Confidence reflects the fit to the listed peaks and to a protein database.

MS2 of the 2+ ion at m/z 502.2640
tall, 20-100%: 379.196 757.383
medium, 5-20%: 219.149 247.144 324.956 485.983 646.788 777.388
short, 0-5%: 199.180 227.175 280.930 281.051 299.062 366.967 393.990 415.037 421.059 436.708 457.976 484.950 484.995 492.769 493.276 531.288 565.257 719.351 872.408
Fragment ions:
  531.288 y5
  757.383 y7
  379.196 y7++
  247.144 b2
  219.149 a2
Assignment: FVPEGIEGR (probable)
Calculated mass: 1002.5134 Da; Intensity explained: 69%; Bond coverage: 2 of 8; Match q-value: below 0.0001; Protein's organism: Staphylococcus aureus; Order not shown by the fragments: F1-V2, P3-E4, G5-R9

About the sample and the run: Source organism: Staphylococcus aureus. Sample conditions: strain: USA300 JE2; material: cells; medium: tryptic soy agar with 100 mM MgCl2; time: 24 h growth; extract: streptavidin enrichment of probe-labelled proteins. Proteins were cut into peptides with trypsin. Spectra were recorded on LTQ Orbitrap using CID fragmentation.